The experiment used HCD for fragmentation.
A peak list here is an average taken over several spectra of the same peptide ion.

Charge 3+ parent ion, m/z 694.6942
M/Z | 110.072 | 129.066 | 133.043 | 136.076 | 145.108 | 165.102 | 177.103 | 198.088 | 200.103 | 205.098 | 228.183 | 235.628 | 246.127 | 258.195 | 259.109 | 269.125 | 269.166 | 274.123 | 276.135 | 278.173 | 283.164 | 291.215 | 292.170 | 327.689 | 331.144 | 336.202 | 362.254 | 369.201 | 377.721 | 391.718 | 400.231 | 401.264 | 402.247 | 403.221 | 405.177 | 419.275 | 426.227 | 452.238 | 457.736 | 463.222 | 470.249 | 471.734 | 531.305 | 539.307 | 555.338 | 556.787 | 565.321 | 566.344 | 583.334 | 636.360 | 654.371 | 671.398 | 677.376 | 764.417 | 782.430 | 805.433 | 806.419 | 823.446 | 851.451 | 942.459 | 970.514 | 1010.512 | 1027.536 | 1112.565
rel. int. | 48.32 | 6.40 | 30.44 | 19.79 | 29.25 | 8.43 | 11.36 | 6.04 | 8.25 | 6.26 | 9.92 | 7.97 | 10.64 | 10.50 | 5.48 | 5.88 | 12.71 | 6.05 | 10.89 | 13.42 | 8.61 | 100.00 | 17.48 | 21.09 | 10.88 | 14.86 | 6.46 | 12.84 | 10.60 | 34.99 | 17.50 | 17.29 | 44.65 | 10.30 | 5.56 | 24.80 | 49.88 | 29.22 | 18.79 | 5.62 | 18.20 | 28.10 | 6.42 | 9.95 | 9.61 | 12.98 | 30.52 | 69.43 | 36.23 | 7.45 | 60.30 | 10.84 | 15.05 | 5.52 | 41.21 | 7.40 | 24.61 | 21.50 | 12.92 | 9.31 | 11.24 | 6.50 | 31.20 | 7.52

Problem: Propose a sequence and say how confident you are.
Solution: (+144.10)-SHTLAQC(+57.02)LGFQEFQK(+144.10) [very high]

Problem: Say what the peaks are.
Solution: y1 = 291.215 | y2 = 419.275 | y3 = 566.344 | y5 = 823.446 | y6 = 970.514 | y7 = 1027.536 | b2 = 369.201 | b3 = 470.249 | b3(2+) = 235.628 | b4 = 583.334 | b4(2+) = 292.170 | b5 = 654.371 | b5(2+) = 327.689 | b6 = 782.430 | b6(2+) = 391.718 | b7 = 942.459 | b7(2+) = 471.734 | b9 = 1112.565 | b9(2+) = 556.787 | y2-H2O = 401.264 | y2-NH3 = 402.247 | y4-H2O = 677.376 | y5-H2O = 805.433 | y5-NH3 = 806.419 | y5-H2O(2+) = 403.221 | y7-NH3 = 1010.512 | b3-H2O = 452.238 | b4-H2O = 565.321 | b4-H2O(2+) = 283.164 | b5-H2O = 636.360 | b6-H2O = 764.417 | b7-NH3(2+) = 463.222 | a4 = 555.338 | int GF-CO = 177.103 | int AQ = 200.103 | int GF = 205.098 | int C(+57.02)L-CO = 246.127 | int C(+57.02)L = 274.123 | int FQ = 276.135 | int C(+57.02)LG = 331.144 | int FQE = 405.177 | immonium H = 110.072 | immonium C(cam) = 133.043 | cleaved tag = 145.108

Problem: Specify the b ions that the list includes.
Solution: b2, b3, b4, b5, b6, b7 and b9.